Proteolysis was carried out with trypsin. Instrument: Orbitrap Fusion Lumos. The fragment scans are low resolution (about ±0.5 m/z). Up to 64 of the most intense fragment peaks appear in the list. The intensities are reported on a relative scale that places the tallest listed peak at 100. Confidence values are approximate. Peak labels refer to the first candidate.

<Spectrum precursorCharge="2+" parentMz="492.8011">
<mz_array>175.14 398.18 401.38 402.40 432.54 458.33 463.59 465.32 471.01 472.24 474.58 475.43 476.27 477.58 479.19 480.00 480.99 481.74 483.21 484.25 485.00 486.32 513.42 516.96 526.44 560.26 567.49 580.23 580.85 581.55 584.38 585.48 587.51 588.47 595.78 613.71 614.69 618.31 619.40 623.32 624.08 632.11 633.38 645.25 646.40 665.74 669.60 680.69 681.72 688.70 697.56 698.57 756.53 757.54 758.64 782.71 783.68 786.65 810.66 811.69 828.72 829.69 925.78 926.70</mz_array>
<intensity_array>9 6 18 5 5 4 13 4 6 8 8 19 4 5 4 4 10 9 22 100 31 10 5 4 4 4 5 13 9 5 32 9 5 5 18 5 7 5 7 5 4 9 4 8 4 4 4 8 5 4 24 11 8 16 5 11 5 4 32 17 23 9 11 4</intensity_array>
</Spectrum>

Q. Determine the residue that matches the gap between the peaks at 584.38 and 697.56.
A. Between the peaks lies a gap of 113.18, matching leucine or isoleucine (L/I), for which the residue mass is 113.08.

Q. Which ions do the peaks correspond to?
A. y(1) at 175.14, y(3) at 401.38, y(5) at 587.51, y(7) at 757.54, y(8) at 828.72, b(6) at 584.38, b(7) at 697.56, b(8) at 810.66, y(4)-NH3 at 513.42, b(6)-NH3 at 567.49, precursor-H2O^2 at 484.25, y(3) M+1 at 402.40, b(6) M+1 at 585.48, b(7) M+1 at 698.57, y(7) M+1 at 758.64, b(8) M+1 at 811.69, y(8) M+1 at 829.69

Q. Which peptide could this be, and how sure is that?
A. {"RAGLGEILR": "99%"}

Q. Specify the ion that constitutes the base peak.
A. The annotation at m/z 484.25 is precursor-H2O^2, which stands for the whole peptide after loss of water.